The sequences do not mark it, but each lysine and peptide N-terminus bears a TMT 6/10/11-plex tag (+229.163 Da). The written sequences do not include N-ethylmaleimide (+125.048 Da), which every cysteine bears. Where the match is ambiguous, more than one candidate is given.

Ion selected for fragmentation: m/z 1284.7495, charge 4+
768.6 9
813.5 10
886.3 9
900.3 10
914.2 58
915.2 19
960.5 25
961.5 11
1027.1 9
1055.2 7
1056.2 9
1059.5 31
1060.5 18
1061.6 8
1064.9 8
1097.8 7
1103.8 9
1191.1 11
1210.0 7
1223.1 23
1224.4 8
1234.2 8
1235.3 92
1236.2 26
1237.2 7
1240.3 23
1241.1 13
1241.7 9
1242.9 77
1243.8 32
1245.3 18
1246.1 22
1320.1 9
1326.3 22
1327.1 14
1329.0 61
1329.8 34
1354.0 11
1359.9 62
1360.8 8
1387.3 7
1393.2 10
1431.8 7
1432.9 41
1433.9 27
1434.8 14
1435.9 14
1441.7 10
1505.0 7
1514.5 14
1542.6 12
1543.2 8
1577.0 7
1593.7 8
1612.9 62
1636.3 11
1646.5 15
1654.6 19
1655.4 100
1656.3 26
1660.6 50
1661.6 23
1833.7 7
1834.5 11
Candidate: APNTSLFVPLTVKPQGPSADGDVGAELTRPLDKNEVKK at M+1
Probability correct: 75%
Alternatives: APNTSLFVPLTVKPQGPSADGDVGAELTRPLDKN(+0.98)EVKK 10%
Either deamidation, or the instrument picked a heavier isotope.
Organism: Mus musculus
Explained peaks (top candidate):
768.6 9 unknown
813.5 10 b6
886.3 9 unknown
900.3 10 unknown
914.2 58 b13^2+
915.2 19 unknown
960.5 25 b7
961.5 11 unknown
1027.1 9 unknown
1055.2 7 b16^2+
1056.2 9 unknown
1059.5 31 b8
1060.5 18 b8 isotope
1061.6 8 unknown
1064.9 8 y12^2+
1097.8 7 unknown
1103.8 9 b17^2+ or y25^3+
1191.1 11 unknown
1210.0 7 unknown
1223.1 23 unknown
1224.4 8 unknown
1234.2 8 unknown
1235.3 92 b32^3+
1236.2 26 unknown
1237.2 7 unknown
1240.3 23 b20^2+
1241.1 13 unknown
1241.7 9 a10
1242.9 77 y16^2+
1243.8 32 unknown
1245.3 18 unknown
1246.1 22 unknown
1320.1 9 unknown
1326.3 22 b22^2+
1327.1 14 unknown
1329.0 61 y18^2+
1329.8 34 unknown
1354.0 11 unknown
1359.9 62 y30^3+
1360.8 8 unknown
1387.3 7 unknown
1393.2 10 unknown
1431.8 7 unknown
1432.9 41 y6
1433.9 27 y6 isotope
1434.8 14 unknown
1435.9 14 unknown
1441.7 10 y32^3+ or a12
1505.0 7 unknown
1514.5 14 unknown
1542.6 12 y23^2+
1543.2 8 unknown
1577.0 7 unknown
1593.7 8 unknown
1612.9 62 unknown
1636.3 11 unknown
1646.5 15 unknown
1654.6 19 unknown
1655.4 100 unknown
1656.3 26 unknown
1660.6 50 unknown
1661.6 23 unknown
1833.7 7 y26^2+
1834.5 11 unknown

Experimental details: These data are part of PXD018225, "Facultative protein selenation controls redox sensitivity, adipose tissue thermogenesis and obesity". The material is from Mus musculus. Digestion: trypsin. Which instrument and fragmentation? LTQ Orbitrap Velos and CID. Fragment m/z values are accurate only to about 0.5.